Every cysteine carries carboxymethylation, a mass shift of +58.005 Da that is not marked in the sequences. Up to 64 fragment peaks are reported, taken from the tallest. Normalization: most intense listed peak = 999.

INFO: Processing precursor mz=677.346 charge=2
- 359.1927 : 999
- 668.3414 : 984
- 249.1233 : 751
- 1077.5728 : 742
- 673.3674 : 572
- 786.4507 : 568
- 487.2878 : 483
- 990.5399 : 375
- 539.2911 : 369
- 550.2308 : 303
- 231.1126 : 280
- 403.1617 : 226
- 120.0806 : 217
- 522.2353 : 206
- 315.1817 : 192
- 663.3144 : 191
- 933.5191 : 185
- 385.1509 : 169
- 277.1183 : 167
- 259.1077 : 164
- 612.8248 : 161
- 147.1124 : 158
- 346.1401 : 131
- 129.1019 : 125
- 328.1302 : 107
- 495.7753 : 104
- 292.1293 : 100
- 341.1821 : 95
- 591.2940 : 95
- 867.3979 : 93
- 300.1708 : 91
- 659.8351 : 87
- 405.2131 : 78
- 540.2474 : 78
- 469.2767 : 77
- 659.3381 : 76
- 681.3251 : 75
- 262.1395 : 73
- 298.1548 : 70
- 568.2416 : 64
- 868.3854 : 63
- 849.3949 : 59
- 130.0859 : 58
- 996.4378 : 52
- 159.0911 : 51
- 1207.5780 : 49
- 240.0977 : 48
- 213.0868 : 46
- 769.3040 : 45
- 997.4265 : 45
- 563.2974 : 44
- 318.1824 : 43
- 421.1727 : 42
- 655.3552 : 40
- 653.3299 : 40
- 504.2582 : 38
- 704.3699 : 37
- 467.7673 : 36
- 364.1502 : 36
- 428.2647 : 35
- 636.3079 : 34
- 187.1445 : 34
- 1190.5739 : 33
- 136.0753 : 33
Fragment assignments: 120.0806 -> imm F; 129.1019 -> y1-H2O; 130.0859 -> y1-NH3; 147.1124 -> y1; 159.0911 -> imm W; 213.0868 -> int. PD; 249.1233 -> a2; 259.1077 -> b2-H2O; 262.1395 -> y2; 277.1183 -> b2; 292.1293 -> int. FSG; 300.1708 -> int. LW; 315.1817 -> int. WK; 318.1824 -> int. GFL; 341.1821 -> y3-H2O; 346.1401 -> b3-H2O; 359.1927 -> y3; 364.1502 -> b3; 403.1617 -> b4-H2O; 405.2131 -> int. SGFL; 421.1727 -> b4; 428.2647 -> int. LWK; 469.2767 -> y4-H2O; 487.2878 -> y4; 495.7753 -> y8²⁺; 504.2582 -> int. GFLW; 539.2911 -> y9²⁺; 540.2474 -> a5; 550.2308 -> b5-H2O; 568.2416 -> b5; 612.8248 -> y10²⁺; 653.3299 -> a6; 655.3552 -> y5-H2O; 663.3144 -> b6-H2O; 668.3414 -> prec-H2O²⁺; 673.3674 -> y5; 681.3251 -> b6; 786.4507 -> y6; 849.3949 -> b7-H2O; 867.3979 -> b7; 933.5191 -> y7; 990.5399 -> y8; 1077.5728 -> y9; 1207.5780 -> b10
Proposed peptide: EFSGFLWKPDK (confident)
Elemental formula: C66H92N14O17 | Calculated mass: 1352.6765 Da | Matched intensity: 86% | Bond coverage: 10 of 10 | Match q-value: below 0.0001 | Neutral mass: 1352.677 Da

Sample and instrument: Species of origin: Sus scrofa. Cleavage enzyme: trypsin. Data were collected on Orbitrap Fusion.